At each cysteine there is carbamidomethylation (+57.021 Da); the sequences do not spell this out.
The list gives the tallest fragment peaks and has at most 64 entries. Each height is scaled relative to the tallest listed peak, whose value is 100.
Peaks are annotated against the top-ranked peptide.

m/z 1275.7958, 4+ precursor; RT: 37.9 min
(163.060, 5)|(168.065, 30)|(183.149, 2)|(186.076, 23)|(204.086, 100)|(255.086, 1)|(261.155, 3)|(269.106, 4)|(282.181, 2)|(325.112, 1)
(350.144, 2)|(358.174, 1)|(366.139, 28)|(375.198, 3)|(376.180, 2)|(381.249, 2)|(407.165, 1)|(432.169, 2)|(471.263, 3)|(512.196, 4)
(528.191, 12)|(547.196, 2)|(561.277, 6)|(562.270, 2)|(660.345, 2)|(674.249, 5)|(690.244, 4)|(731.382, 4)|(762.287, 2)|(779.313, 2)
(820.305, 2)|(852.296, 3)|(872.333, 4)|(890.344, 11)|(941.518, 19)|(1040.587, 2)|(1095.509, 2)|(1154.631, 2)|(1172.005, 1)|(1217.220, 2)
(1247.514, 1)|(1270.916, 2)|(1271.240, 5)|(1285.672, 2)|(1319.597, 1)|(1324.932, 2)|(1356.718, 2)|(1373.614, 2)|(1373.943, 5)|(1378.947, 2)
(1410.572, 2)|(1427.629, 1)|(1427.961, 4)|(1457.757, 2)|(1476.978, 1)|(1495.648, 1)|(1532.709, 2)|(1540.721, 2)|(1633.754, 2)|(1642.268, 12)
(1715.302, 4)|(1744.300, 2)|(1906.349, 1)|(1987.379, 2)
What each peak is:
  261.155 y3 +GGK
  375.198 y4 +N
  561.277 y5 +W
  660.345 y6 +V
  731.382 y7 +A
  941.518 y9 +PI
  471.263 y9^2+
  1040.587 y10 +V
  1154.631 y11 +N
  1285.672 y12 +M
  1356.718 y13 +A
  1457.757 y14 +T
  269.106 b2 +MH
  432.169 b3 +Y
  547.196 b4 +D
  762.287 b6 +QS
  890.344 b7 +Q
  1247.514 b10 +PPY
  1410.572 b11 +Y
  358.174 y4-NH3
  872.333 b7-H2O
  168.065 HexNAc-2H2O oxonium
  186.076 HexNAc-H2O oxonium
  204.086 HexNAc oxonium
  366.139 HexHexNAc oxonium
  512.196 HexHexNAcFuc oxonium
  528.191 Hex2HexNAc oxonium
  1324.932 Y5^3+
  1540.721 Y0^2+
  1642.268 Y1^2+
  1715.302 Y1+Fuc^2+
  282.181 int. PIA
  381.249 int. VPIA
First choice: MHYDQSQPPYYNVTAMNVPIAVWNGGK with an N-glycan of about 2020 Da, composition not settled (prob. 90%)

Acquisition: Peptides were generated by digestion with trypsin. Peptide fragmentation: HCD.